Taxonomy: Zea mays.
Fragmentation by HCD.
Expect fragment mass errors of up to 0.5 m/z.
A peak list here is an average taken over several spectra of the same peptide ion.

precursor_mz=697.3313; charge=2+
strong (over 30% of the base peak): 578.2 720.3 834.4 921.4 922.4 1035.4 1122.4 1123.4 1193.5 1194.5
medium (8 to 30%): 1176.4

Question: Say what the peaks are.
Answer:
m/z 578.2: y6
m/z 720.3: y8
m/z 834.4: y9
m/z 921.4: y10
m/z 922.4: y10 isotope
m/z 1035.4: y11
m/z 1122.4: y12
m/z 1123.4: y12 isotope
m/z 1176.4: y13-NH3
m/z 1193.5: y13
m/z 1194.5: y13 isotope

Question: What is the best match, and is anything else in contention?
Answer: SIASNSNAASASADK (confidence 99%)

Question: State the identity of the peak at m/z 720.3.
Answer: Peak at m/z 720.3, assigned y8: the last 8 residues (AASASADK), charge 1+.

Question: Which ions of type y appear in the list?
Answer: y6, y8, y9, y10, y11, y12 and y13.